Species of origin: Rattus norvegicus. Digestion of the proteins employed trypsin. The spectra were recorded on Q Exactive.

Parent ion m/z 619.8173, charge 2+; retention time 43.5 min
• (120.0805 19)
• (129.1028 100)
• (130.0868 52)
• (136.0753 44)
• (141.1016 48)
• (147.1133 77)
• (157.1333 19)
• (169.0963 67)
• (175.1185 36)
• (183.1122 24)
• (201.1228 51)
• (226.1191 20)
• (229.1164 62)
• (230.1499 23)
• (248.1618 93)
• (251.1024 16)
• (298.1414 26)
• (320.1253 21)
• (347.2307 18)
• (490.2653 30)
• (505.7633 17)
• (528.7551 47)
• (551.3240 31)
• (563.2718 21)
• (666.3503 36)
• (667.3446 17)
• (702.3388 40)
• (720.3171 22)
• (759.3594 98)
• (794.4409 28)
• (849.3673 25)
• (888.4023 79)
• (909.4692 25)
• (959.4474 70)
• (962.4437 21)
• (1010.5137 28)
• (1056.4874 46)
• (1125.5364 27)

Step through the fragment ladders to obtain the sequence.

For precursor m/z 619.8173 and charge 2+: neutral mass 1237.620 Da.

y series read C-terminus first; origin at water plus a proton (19.018):
y1 147.1133: +128.0955 = K
y2 248.1618: +101.0485 = T
y3 347.2307: +99.0689 = V
y5 551.3240: +204.0933 = a gap that may be F + G (this step gives no order)
y6 666.3503: +115.0263 = D
y7 794.4409: +128.0906 = K
y8 909.4692: +115.0283 = D
y9 1010.5137: +101.0445 = T
y10 1125.5364: +115.0227 = D
From the final y ion to the whole peptide (MH+): 113.09 = L/I

Combined: LDTDKD<204.0933>VTK. These steps give only the mass of each gap. L is written for L/I.

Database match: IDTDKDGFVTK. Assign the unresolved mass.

204.0933: GF, 204.090 by calculation
The peptide's calculated mass is 1237.619 Da.

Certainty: 0.99
Peak assignments:
F immonium: 120.08
y1-H2O: 129.10
y1-NH3: 130.09
y1: 147.11
a2: 201.12
b2: 229.12
y2-H2O: 230.15
y2: 248.16
internal-DGF: 320.13
y3: 347.23
y9++: 505.76
y5: 551.32
y10++: 563.27
y6: 666.35
y7: 794.44
y8: 909.47
y9: 1010.51
y10: 1125.54
Likely also present: IAPAEGPDVSER [z=2] - y1 175.12, y4 490.27, y6 702.34, y8 888.40, y9 959.45